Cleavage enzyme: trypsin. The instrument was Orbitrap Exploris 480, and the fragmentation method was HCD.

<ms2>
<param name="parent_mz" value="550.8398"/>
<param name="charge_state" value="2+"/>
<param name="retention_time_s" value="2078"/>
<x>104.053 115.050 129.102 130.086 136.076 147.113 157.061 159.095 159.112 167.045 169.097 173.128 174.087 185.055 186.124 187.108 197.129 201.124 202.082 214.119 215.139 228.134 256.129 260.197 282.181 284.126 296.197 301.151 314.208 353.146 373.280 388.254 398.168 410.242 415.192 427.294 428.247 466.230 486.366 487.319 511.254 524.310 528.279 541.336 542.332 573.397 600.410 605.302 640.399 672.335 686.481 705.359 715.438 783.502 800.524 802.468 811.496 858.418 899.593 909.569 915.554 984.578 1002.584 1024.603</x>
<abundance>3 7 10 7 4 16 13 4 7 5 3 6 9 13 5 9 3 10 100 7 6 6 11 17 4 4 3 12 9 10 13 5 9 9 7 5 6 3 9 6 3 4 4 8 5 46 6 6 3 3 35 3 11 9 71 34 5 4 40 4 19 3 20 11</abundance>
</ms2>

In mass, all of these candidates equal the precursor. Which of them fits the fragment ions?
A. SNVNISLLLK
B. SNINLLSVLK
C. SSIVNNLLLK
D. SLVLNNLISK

Chosen: A (SNVNISLLLK). Match counts for b and y ions: 12 for A, 4 for B, 5 for C and 2 for D.

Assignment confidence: 99%
Marked peaks:
* 147.113 = y1 +K
* 260.197 = y2 +L
* 373.280 = y3 +L
* 486.366 = y4 +L
* 573.397 = y5 +S
* 686.481 = y6 +I
* 800.524 = y7 +N
* 899.593 = y8 +V
* 202.082 = b2 +SN
* 301.151 = b3 +V
* 415.192 = b4 +N
* 528.279 = b5 +I
* 129.102 = y1-H2O
* 130.086 = y1-NH3
* 783.502 = y7-NH3
* 185.055 = b2-NH3
* 284.126 = b3-NH3
* 398.168 = b4-NH3
* 511.254 = b5-NH3
* 174.087 = a2
* 173.128 = int IS-CO
* 186.124 = int NV-CO
* 201.124 = int IS
* 214.119 = int NV
* 228.134 = int NI
* 296.197 = int ISL-H2O
* 314.208 = int ISL
* 427.294 = int ISLL
* 428.247 = int NISL